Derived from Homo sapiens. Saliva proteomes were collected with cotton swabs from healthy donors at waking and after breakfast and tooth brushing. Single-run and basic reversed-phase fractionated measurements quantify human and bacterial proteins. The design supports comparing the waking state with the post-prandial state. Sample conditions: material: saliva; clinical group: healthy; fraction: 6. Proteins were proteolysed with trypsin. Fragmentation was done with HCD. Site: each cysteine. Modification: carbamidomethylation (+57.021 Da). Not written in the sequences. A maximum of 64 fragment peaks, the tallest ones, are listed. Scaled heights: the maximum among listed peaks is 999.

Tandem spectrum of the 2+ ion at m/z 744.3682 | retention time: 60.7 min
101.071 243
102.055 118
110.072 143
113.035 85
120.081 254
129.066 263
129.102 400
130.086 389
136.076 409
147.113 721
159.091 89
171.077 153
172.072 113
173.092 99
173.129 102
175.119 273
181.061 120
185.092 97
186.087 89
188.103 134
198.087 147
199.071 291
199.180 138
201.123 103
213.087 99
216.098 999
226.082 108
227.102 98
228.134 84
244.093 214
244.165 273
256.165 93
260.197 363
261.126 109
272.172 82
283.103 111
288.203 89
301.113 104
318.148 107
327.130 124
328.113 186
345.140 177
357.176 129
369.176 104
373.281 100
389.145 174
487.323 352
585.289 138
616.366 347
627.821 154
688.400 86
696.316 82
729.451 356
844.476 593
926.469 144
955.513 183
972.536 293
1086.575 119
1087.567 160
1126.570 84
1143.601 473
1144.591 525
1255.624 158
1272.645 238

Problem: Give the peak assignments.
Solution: 147.113 y1, 260.197 y2, 373.281 y3, 487.323 y4, 616.366 y5, 729.451 y6, 844.476 y7, 972.536 y8, 1086.575 y9, 1143.601 y10, 1272.645 y11, 216.098 b2, 345.140 b3, 129.102 y1-H2O, 130.086 y1-NH3, 955.513 y8-NH3, 1126.570 y10-NH3, 1255.624 y11-NH3, 627.821 y11-H2O^2+, 198.087 b2-H2O, 199.071 b2-NH3, 327.130 b3-H2O, 328.113 b3-NH3, 188.103 a2, 172.072 internal GN, 228.134 internal NL, 244.093 internal NQ(deam), 301.113 internal NQ(deam)G, 357.176 internal QDL, 101.071 imm. Q, 102.055 imm. E

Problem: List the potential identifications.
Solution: TNQ(deam)GNQDLENLIK
Conf.: almost certain, 98%
Other possibilities: nothing close

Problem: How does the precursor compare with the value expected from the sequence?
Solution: m/z calculated: 744.3705. Resulting error: -3.0 ppm.